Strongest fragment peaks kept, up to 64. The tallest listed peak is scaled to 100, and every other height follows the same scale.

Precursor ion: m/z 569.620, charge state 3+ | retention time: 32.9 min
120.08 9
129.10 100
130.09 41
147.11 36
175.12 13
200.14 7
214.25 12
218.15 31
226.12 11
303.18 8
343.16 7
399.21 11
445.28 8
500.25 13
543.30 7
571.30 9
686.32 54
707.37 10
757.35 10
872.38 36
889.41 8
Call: RAGNTADADKFDNLAK
Probability correct: 0.99
Alternatives: nothing close
Chemical formula: C71H115N23O26 | Calculated mass: 1705.8384 Da | Bonds covered: 10 of 15 | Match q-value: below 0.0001 | Measured neutral mass: 1705.838 Da | Order not shown by the fragments: R1-N4, F11-D12, N13-L14
Fragment assignments:
120.08 9 Imm-F
129.10 100 y1-H2O+
130.09 41 y1-NH3+
147.11 36 y1+
175.12 13 ?
200.14 7 y2-H2O+
214.25 12 ?
218.15 31 y2+
226.12 11 ?
303.18 8 ?
343.16 7 ?
399.21 11 b4+
445.28 8 y4+
500.25 13 b5+
543.30 7 a6+
571.30 9 b6+
686.32 54 b7+
707.37 10 y6+
757.35 10 b8+
872.38 36 b9+
889.41 8 ?

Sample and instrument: The biological material was derived from Microbacterium sp. LEw-1055. Proteins separated by SDS-PAGE, bands sliced and digested with trypsin; peptides analysed by nanoLC-MS/MS on a Q Exactive HF with a 180-min gradient. Conditions of this sample: strain: Viu22. Digested with trypsin. MS/MS acquired on Q Exactive HF.